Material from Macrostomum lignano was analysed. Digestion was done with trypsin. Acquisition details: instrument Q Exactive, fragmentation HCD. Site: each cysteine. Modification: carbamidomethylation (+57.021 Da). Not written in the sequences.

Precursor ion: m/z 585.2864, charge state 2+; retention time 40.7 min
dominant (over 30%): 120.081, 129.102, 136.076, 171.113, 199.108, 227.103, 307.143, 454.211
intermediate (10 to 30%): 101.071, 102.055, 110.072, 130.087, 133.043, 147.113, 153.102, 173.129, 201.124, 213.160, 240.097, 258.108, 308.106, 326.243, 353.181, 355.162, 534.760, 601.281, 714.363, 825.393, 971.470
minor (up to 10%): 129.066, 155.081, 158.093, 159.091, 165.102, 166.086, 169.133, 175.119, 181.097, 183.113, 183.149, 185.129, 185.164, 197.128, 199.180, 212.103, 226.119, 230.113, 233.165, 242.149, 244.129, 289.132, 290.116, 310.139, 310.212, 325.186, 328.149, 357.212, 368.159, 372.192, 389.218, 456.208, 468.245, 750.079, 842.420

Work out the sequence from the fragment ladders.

The precursor ion (m/z 585.2864, charge 2+) has a neutral mass of 1168.558 Da.

In the y series, reading runs from the C-terminus and begins at water plus a proton (19.018):
y1 147.113: +128.095 = K
y2 307.143: +160.030 = C(+57.02)
y3 454.211: +147.068 = F
y4 601.281: +147.070 = F
y5 714.363: +113.082 = L/I
y6 842.420: +128.057 = Q
y7 971.470: +129.050 = E
The last y ion falls 198.10 short of MH+, which corresponds to a gap that could be P + T

b ladder (N-terminus first), start = proton (1.007):
b2 199.108: +198.101 = a gap that could be P + T
b3 328.149: +129.041 = E
b4 456.208: +128.059 = Q

What the steps support is <198.101>EQLFFCK; they leave the rest open. L is written for L/I.

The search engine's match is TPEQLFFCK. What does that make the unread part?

The gap of 198.101 is TP, calculated 198.100.
Calculated mass 1168.559 Da; observed 1168.558 Da.

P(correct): 0.99
Fragment matches: 101.071 [Imm-Q] | 102.055 [Imm-E] | 120.081 [Imm-F] | 129.102 [y_1-H2O] | 130.087 [y_1-NH3] | 133.043 [Imm-C(cam)] | 147.113 [y_1] | 171.113 [a_2] | 181.097 [b_2-H2O] | 199.108 [b_2] | 227.103 [PE internal] | 230.113 [EQ-CO internal] | 240.097 [EQ-H2O internal] | 242.149 [QL internal] | 258.108 [EQ internal] | 289.132 [y_2-H2O] | 290.116 [y_2-NH3] | 307.143 [y_2] | 308.106 [FC internal] | 310.139 [b_3-H2O] | 328.149 [b_3] | 355.162 [PEQ internal] | 389.218 [QLF internal] | 454.211 [y_3] | 456.208 [b_4] | 468.245 [PEQL internal] | 534.760 [y_8++] | 601.281 [y_4] | 714.363 [y_5] | 825.393 [y_6-NH3] | 842.420 [y_6] | 971.470 [y_7]